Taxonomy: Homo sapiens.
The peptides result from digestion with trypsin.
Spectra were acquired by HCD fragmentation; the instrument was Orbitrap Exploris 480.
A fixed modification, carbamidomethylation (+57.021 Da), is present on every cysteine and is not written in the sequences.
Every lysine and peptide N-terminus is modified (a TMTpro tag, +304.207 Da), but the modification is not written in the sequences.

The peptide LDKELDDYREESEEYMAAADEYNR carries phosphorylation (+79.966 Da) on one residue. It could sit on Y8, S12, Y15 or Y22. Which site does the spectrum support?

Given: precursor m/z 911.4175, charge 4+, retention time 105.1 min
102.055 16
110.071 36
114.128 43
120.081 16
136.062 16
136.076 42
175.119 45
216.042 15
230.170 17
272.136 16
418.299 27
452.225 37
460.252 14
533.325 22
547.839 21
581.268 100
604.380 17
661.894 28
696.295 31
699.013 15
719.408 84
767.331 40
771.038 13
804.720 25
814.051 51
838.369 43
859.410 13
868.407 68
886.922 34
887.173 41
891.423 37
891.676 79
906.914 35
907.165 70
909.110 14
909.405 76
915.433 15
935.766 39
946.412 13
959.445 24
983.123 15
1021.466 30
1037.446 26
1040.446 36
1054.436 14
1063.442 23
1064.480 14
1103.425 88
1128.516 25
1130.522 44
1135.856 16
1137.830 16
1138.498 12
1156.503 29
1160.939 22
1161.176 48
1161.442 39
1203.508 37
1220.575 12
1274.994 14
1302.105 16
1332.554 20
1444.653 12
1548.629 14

The modification sits at Y8, so the peptide is LDKELDDY(ph)REESEEYMAAADEYNR. The ion evidence from b11^3 at 699.013 and y13 at 1548.629 matches a modified Y8 and not a modification on S12. Y8 fits b14^3 at 814.051, y10 at 1203.508 and y11 at 1332.554; the alternative, Y15, fails to. Ion evidence (y4 at 581.268, b15^3 at 868.407 and y8 at 909.405) fits Y8, not Y22.

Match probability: 0.95
Alternatives: LDKELDDYREES(ph)EEYMAAADEYNR 0.05
Assigned peaks under the best match: immonium E at 102.055, immonium Y at 136.076, y1 at 175.119, immonium Y(ph) at 216.042, y2-17 at 272.136, b1 at 418.299, y3 at 452.225, b2 at 533.325, b4^2 at 547.839, y4 at 581.268, b5^2 at 604.380, b6^2 at 661.894, y5 at 696.295, b11^3 at 699.013, b7^2 at 719.408, y6 at 767.331, b13^3 at 771.038, b14^3 at 814.051, y7 at 838.369, b15^3 at 868.407, precursor-98^4 at 886.922, precursor-98^4 13C at 887.173, precursor-18^4 at 906.914, precursor-17^4 at 907.165, y8 at 909.405, b17^3 at 935.766, b18^3 at 959.445, b19^3 at 983.123, b20^3 at 1021.466, y22^3 at 1037.446, y9 at 1040.446, b21^3 at 1064.480, y17^2 at 1103.425, y18^2 at 1160.939, y18^2 13C at 1161.442, y10 at 1203.508, b14^2 at 1220.575, y20^2 at 1274.994, b15^2 at 1302.105, y11 at 1332.554, y13 at 1548.629